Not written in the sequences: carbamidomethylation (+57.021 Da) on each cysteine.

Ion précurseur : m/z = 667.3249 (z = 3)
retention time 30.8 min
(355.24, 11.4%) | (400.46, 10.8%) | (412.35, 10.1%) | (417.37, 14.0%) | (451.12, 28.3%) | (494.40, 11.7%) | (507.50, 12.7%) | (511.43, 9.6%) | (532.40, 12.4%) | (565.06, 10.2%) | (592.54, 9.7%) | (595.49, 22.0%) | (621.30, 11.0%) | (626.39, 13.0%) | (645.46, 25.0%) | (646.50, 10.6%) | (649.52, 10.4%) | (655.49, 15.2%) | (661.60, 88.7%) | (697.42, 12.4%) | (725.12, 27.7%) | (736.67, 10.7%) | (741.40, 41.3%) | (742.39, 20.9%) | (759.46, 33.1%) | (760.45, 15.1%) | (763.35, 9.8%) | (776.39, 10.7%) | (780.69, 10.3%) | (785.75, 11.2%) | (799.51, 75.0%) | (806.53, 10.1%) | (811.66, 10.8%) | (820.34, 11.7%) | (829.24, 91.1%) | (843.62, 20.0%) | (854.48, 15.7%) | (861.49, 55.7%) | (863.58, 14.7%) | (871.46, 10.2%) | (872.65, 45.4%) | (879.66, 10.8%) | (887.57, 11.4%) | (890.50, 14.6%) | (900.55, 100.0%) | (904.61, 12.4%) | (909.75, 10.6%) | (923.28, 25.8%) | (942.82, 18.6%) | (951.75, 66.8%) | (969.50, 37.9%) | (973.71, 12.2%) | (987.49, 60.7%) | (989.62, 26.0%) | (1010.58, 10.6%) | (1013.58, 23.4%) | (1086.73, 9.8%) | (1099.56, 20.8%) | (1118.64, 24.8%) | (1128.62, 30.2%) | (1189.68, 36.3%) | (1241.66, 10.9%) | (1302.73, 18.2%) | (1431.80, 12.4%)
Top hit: EGKDVDDIDITGFEYKR
Match probability: 99%
Modifications: none; Monoisotopic mass: 1998.9535 Da; Intensity explained: 45%; Cleavages seen: 8 of 16; Measured neutral mass: 1998.953 Da; Stretches of unproven order: E1-K3, D4-V5, G12-F13, E14-R17
Ion assignments: y6++ at 400.46, b4-H2O at 412.35, b9++ at 494.40, y8++ at 507.50, b5-H2O at 511.43, y9++ at 565.06, b11-H2O++ at 592.54, y4 at 595.49, b6-H2O at 626.39, parent-H2O+++ at 661.60, y12++ at 736.67, b7-H2O at 741.40, b7 at 759.46, b7 13C at 760.45, y6 at 799.51, y14++ at 843.62, b8-H2O at 854.48, y7 at 900.55, b16-H2O++ at 904.61, b9-H2O at 969.50, b9 at 987.49, y8 at 1013.58, y9 at 1128.62, y10 or b12-NH3 at 1241.66

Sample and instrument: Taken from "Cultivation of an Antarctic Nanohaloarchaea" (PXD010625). Sample conditions: run type: fraction series; organism: Candidatus Nanohaloarchaeum antarcticus with Halorubrum lacusprofundi (enrichment co-culture); material: cells (whole cell protein extract); extract: SDS-PAGE gel slice, in-gel trypsin digest; fraction: gel slice 95-175 kDa. The digesting enzyme was trypsin. Note that the instrument was Orbitrap Fusion Lumos. Fragment tolerance: 0.5 m/z.